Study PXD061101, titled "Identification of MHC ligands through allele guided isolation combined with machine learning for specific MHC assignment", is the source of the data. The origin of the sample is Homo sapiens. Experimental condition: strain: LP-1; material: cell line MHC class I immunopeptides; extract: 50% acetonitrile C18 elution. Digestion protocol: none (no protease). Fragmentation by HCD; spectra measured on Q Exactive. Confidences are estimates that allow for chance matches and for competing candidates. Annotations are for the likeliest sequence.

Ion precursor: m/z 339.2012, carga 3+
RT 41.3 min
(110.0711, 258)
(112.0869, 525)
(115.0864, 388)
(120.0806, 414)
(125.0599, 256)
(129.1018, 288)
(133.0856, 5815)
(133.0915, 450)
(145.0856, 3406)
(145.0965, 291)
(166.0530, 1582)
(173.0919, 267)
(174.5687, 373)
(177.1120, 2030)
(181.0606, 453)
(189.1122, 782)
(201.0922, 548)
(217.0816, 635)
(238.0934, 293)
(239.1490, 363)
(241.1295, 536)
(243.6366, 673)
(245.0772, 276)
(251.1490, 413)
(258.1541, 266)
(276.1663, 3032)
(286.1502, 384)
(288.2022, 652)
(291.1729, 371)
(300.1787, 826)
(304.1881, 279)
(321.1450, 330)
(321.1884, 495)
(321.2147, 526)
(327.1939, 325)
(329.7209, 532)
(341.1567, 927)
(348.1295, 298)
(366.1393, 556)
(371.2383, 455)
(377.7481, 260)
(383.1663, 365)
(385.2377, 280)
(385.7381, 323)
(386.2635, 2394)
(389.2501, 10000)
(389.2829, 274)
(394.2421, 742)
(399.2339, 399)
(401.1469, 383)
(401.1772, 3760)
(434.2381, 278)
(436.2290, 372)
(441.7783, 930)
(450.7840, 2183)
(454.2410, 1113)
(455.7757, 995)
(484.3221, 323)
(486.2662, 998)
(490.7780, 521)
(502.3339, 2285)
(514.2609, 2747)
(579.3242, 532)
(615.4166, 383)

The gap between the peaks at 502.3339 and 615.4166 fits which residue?
The gap comes to 113.0827. The residue that fits is leucine or isoleucine (L/I), residue mass 113.0841.

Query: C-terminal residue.
Leucine or isoleucine, i.e. L/I.

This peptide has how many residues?
A total of 8 residues.

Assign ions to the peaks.
immonium R-NH3 at 112.0869 | b3++ at 201.0922 | a2 at 217.0816 | b2 at 245.0772 | internal TR at 258.1541 | internal ER at 286.1502 | y2 at 288.2022 | y3-H2O at 371.2383 | y6-NH3++ at 377.7481 | b3-H2O at 383.1663 | y6++ at 386.2635 | y3 at 389.2501 | internal ERL at 399.2339 | b3 at 401.1772 | b7-NH3++ at 434.2381 | y7-H2O++ at 441.7783 | y7++ at 450.7840 | y4-H2O at 484.3221 | a4 at 486.2662 | y4 at 502.3339 | b4 at 514.2609 | y5 at 615.4166

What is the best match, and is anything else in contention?
DERLITRL
Match confidence: confident

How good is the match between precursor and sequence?
With a calculated m/z of 339.2013, the error comes to -0.4 ppm.

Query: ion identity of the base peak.
At m/z 389.2501 the ion is y3, which denotes the last 3 residues (TRL), charge 1+.

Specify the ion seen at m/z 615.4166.
m/z: 615.4166 | Ion: y5 | Description: the last 5 residues (LITRL), charge 1+